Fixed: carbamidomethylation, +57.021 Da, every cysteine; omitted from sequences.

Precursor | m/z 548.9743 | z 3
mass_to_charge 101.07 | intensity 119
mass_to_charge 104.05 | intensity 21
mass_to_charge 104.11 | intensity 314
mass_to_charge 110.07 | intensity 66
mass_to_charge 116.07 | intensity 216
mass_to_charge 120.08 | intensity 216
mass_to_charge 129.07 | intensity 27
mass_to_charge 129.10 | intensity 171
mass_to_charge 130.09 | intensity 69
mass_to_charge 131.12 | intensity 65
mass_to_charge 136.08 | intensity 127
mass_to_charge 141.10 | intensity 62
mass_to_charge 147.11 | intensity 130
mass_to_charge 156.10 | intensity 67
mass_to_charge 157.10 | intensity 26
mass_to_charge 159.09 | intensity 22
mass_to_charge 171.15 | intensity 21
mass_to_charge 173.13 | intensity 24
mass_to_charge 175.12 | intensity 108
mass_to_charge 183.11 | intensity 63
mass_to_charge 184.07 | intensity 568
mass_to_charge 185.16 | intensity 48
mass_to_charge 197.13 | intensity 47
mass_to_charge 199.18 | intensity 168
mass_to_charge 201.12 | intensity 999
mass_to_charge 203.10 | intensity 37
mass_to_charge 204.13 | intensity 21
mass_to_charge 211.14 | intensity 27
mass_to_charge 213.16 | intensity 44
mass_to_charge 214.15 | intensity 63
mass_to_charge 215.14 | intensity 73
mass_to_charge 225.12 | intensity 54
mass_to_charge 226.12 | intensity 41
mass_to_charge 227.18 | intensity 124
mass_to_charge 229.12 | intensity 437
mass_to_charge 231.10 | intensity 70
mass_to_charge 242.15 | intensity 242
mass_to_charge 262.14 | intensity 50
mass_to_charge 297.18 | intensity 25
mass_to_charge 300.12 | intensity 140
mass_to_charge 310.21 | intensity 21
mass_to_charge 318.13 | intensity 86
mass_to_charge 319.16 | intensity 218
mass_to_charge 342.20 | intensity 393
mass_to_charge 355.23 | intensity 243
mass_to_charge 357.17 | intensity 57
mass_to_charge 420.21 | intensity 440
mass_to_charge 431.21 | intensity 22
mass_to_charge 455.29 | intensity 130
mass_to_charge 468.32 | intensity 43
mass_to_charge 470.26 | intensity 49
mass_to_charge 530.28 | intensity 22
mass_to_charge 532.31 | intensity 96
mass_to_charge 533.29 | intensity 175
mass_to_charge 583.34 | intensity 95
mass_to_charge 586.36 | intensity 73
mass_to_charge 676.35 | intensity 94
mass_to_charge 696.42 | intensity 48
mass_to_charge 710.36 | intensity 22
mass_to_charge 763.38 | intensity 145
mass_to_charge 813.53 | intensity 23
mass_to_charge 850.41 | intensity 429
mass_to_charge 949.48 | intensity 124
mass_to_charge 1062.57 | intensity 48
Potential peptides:
1. DIILQIVSSE[+14.0157]ITGDK	probable, 90%
Modifications: methylation on E10
Calculated mass: 1643.8982 Da
Explained intensity: 69%
Cleavages seen: 13 of 14
Protein's organism: Neurospora crassa
Measured neutral mass: 1643.901 Da
Marked peaks: {"y1": 147.11, "y2": 262.14, "y3": 319.16, "y4": 420.21, "y5": 533.29, "y6": 676.35, "y7": 763.38, "y8": 850.41, "y9": 949.48, "y10": 1062.57, "b2": 229.12, "b3": 342.20, "b4": 455.29, "b5": 583.34, "b6": 696.42, "y1-H2O": 129.10, "y1-NH3": 130.09, "a2": 201.12, "IV-CO internal": 185.16, "IT-H2O internal": 197.13, "II-CO internal": 199.18, "SE[+14.0157]-CO internal": 203.10, "IV internal": 213.16, "LQ-CO internal": 214.15, "IT internal": 215.14, "II internal": 227.18, "SE[+14.0157] internal": 231.10, "LQ internal": 242.15, "SSE[+14.0157]-H2O internal": 300.12, "SSE[+14.0157] internal": 318.13, "ILQ internal": 355.23, "SSE[+14.0157]I internal": 431.21, "IILQ internal": 468.32, "Imm-Q": 101.07}

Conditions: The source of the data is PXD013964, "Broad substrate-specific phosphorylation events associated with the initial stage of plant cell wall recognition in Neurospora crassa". Sample species: Neurospora crassa. Sample conditions: strain: FGSC 2489; genotype: wild type; medium: Vogel's salts, pre-grown on 2% sucrose; treatment: glucomannodextrins; dose: 2 mM; time: 2 minute. Proteolysis was carried out with trypsin. The data come from Q Exactive.